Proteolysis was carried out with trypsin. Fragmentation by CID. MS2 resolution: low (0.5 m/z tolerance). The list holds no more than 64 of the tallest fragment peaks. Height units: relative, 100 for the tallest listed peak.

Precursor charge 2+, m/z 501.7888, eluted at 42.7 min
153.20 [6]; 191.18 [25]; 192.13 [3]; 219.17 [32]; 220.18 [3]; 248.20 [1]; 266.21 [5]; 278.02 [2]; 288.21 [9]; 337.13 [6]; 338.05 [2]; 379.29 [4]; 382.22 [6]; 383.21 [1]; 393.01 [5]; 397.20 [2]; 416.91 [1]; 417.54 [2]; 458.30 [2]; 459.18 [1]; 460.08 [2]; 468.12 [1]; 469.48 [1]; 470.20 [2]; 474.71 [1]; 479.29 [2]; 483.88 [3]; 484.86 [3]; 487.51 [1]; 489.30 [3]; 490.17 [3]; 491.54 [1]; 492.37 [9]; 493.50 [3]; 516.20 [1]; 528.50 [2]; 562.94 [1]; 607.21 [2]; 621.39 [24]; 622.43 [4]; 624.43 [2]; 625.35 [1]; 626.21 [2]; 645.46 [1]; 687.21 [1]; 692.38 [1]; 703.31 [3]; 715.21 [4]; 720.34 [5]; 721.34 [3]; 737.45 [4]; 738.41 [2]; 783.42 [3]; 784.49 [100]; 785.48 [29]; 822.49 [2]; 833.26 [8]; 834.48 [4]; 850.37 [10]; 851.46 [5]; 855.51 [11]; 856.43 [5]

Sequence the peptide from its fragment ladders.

A neutral mass of 1001.563 Da follows from the precursor at m/z 501.7888 with charge 2+.

Take water plus a proton (19.018) as the start and read the y series from the C-terminus:
y? 153.20: +134.18 = an unassigned stretch
y? 266.21: +113.01 = L/I
y? 379.29: +113.08 = L/I
y? 621.39: +242.10 = a mass that would fit E + L/I, or K/Q + N
y? 784.49: +163.10 = Y
y? 855.51: +71.02 = A
Taking the last y ion from MH+ leaves 147.06 = F

b series | from N-terminus | start H+ (1.007):
b2 219.17: +218.16 = a mass that would fit A + F, or A + M(+15.99), or M + S
b3 382.22: +163.05 = Y
b? 737.45: +355.23 = an unassigned stretch
b? 850.37: +112.92 = L/I
Subtracting water and the last b ion from MH+: 134.19 = an unassigned stretch

Sequence with mass gaps: FAY<242.10>LL<134.18>. Read L as L or I.

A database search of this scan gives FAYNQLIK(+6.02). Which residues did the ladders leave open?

NQ weighs 242.102, for the gap of 242.10.
K(+6.02) weighs 134.115, for the gap of 134.18.
Peptide mass: 1001.564 Da (calculated).

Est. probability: 0.99
Identified fragments: 153.20 y1, 191.18 a2, 219.17 b2, 266.21 y2, 379.29 y3, 382.22 b3, 383.21 b3 iso1, 607.21 b5-NH3, 621.39 y5, 622.43 y5 iso1, 720.34 b6-NH3, 721.34 b6-NH3 iso1, 737.45 b6, 738.41 b6 iso1, 784.49 y6, 785.48 y6 iso1, 850.37 b7, 851.46 b7 iso1, 855.51 y7, 856.43 y7 iso1